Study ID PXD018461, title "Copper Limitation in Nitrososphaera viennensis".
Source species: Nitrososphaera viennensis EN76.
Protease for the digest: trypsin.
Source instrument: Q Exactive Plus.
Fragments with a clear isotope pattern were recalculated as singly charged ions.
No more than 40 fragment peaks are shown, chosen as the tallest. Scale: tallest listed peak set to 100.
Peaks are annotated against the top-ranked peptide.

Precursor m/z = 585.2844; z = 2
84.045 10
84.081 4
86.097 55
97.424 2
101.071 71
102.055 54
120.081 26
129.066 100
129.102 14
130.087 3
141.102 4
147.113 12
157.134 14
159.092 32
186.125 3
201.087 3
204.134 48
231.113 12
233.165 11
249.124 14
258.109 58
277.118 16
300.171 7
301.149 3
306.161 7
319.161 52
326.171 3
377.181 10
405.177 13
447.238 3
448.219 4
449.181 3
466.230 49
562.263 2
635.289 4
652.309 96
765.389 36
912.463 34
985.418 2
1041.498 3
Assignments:
mz,ion
84.045,imm E-H2O
84.081,imm K-NH3
86.097,imm L/I
101.071,a2
102.055,imm E
120.081,imm F
129.066,b2
129.102,y1-H2O
130.087,y1-NH3
147.113,y1
159.092,imm W
186.125,y2-H2O
201.087,internal AE
204.134,y2
249.124,internal EF-CO
258.109,b3
277.118,internal EF
300.171,internal IW
301.149,y3-H2O
319.161,y3
377.181,a4
405.177,b4
447.238,internal FIW
448.219,y4-H2O
449.181,internal WFD
466.230,y4
562.263,internal IWFD
635.289,y5-NH3
652.309,y5
765.389,y6
912.463,y7
1041.498,y8
Proposed peptide: GAEFIWFDGK, probability 99%
Explained intensity: 94%
Bond coverage: 8 of 9
Species: Nitrososphaera viennensis
Observed mass: 1168.554 Da